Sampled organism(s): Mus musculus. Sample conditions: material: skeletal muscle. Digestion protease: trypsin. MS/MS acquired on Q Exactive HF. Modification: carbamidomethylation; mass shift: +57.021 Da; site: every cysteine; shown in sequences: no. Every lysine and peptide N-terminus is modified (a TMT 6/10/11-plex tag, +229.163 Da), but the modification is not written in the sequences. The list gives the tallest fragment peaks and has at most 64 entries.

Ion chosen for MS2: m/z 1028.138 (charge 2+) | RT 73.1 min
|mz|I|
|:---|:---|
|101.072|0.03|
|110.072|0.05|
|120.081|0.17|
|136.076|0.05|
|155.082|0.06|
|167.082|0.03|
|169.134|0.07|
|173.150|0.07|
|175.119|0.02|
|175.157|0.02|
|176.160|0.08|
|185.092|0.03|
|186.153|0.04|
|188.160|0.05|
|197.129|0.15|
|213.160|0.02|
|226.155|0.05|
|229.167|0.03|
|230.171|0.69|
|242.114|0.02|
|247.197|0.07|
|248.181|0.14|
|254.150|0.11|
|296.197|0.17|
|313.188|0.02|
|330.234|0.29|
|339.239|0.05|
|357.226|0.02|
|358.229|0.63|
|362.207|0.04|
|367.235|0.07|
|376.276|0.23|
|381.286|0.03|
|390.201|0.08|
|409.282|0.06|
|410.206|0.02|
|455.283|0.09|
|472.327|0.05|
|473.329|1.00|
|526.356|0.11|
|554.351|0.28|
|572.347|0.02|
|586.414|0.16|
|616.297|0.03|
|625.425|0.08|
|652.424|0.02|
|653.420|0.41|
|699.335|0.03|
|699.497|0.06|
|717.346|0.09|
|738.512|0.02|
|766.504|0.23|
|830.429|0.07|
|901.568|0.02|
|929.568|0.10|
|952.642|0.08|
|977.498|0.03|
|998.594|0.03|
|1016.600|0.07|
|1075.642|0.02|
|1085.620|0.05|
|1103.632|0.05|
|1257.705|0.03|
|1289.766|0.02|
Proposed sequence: QPVVIYSSPGVILPK
Confidence: 99%
Calculated mass: 2054.2545 Da
Explained intensity: 81%
From protein: Carnitine O-acetyltransferase (Crat, P47934)
Taxon: Mus musculus
Observed mass: 2054.261 Da
Explained peaks: 376.276 y1, 473.329 y2, 586.414 y3, 699.497 y4, 952.642 y7, 1289.766 y10, 358.229 b1, 455.283 b2, 554.351 b3, 653.420 b4, 766.504 b5, 929.568 b6, 1016.600 b7, 1103.632 b8, 1257.705 b10, 998.594 b7-H2O, 1085.620 b8-H2O, 330.234 a1, 526.356 a3, 625.425 a4, 738.512 a5, 901.568 a6, 1075.642 a8, 155.082 int. PG, 167.082 int. SP-H2O, 169.134 int. PV-CO, 185.092 int. SP, 197.129 int. PV, 213.160 int. VI, 242.114 int. SPG, 254.150 int. PGV, 296.197 int. PVV, 367.235 int. PGVI, 409.282 int. PVVI, 572.347 int. PVVIY, 101.072 immonium Q, 136.076 immonium Y, 230.171 cleaved tag